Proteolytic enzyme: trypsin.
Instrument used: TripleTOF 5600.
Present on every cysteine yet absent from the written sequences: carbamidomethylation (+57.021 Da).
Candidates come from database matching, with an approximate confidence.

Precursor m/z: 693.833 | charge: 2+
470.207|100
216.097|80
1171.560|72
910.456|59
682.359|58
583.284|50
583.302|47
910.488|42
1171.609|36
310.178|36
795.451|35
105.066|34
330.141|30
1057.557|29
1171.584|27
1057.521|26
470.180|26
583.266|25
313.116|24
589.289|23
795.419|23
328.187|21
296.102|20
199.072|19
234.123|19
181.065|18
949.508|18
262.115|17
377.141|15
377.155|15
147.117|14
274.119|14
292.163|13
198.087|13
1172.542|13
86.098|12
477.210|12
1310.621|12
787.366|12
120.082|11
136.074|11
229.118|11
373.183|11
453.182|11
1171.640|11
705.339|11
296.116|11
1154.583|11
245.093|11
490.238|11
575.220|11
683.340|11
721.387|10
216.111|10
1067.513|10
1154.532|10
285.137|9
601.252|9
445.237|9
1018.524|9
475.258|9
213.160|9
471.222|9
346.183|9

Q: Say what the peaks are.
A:
- 86.098: imm L/I
- 120.082: imm F
- 136.074: imm Y
- 198.087: b2-H2O
- 199.072: b2-NH3
- 213.160: int LV
- 216.097: b2
- 229.118: int DL
- 274.119: int IC
- 292.163: y2-H2O
- 310.178: y2
- 313.116: b3-NH3
- 328.187: int DLV
- 330.141: b3
- 453.182: y3-NH3
- 470.207: y3
- 475.258: int FDLV
- 477.210: b4
- 575.220: b5-NH3
- 583.284: y4
- 682.359: y5
- 787.366: b7-NH3
- 795.451: y6
- 910.456: y7
- 1057.521: y8
- 1154.532: y9-NH3
- 1171.584: y9

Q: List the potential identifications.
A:
1. SQNFDLVICYK (confidence 99%)